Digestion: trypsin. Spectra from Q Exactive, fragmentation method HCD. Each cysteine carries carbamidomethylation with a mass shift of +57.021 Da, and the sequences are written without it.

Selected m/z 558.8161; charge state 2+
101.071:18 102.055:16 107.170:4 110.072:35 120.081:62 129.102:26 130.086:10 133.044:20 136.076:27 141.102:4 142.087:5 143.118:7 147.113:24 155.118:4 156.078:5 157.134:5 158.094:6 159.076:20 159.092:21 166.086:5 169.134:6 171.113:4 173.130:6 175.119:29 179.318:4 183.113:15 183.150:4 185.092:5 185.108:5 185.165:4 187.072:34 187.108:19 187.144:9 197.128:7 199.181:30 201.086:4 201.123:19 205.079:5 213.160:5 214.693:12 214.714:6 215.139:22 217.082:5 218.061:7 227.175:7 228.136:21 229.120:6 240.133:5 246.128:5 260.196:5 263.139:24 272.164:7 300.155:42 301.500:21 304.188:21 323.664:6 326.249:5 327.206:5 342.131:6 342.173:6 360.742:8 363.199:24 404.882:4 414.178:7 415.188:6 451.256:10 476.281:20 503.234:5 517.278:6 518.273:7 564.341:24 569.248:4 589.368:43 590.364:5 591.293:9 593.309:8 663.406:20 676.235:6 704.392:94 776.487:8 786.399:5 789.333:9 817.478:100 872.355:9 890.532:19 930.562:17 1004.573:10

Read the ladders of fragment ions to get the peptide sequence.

Precursor m/z 558.8161, charge 2+, neutral mass 1115.618 Da.

From the C-terminus, the y series, with water plus one proton (19.018) as its origin:
y1 175.119: +156.101 = R
y3 363.199: +188.080 = a mass that would fit G + M, or S + T
y4 476.281: +113.082 = L/I
y5 589.368: +113.087 = L/I
y6 704.392: +115.024 = D
y7 817.478: +113.086 = L/I
y8 930.562: +113.084 = L/I
The gap from the last y ion to the whole peptide (MH+) is 186.06, which corresponds to a mass that would fit W, or A + D, or E + G

b series | from N-terminus | start H+ (1.007):
b 187.072: +186.065 = a mass that would fit W, or A + D, or E + G
b 300.155: +113.083 = L/I

That gives [186.065]LLDLL[188.080]R; these steps do not settle the rest. L is written for L/I.

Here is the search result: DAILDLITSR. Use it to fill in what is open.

The gap of 186.065 is DA, calculated 186.064.
The gap of 188.080 is TS, calculated 188.080.
Its calculated mass is 1115.619 Da, and the precursor gives 1115.618.

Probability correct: 99%
Annotation: {"y7": 817.478, "y6": 704.392, "y5": 589.368, "b3": 300.155, "b2": 187.072, "y1": 175.119, "y3": 363.199, "y4": 476.281, "a2": 159.076, "y8": 930.562, "a3": 272.164, "y1-NH3": 158.094}